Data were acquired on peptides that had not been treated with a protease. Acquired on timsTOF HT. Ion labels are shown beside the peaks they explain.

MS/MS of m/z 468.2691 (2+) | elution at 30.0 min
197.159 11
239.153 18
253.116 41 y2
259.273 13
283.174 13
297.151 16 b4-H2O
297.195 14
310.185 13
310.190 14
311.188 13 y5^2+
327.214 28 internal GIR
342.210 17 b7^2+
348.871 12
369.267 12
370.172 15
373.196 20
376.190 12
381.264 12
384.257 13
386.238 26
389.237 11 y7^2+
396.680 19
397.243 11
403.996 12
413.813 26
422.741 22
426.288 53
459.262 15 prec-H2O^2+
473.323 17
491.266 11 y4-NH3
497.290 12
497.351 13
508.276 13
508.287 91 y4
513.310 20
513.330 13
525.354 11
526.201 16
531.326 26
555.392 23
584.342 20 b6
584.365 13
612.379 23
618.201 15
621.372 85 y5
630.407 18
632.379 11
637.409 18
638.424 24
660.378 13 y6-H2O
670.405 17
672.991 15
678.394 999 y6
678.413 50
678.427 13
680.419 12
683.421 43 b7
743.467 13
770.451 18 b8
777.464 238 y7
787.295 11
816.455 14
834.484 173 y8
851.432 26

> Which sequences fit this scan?
TGVGIRVSF
Match probability: 0.99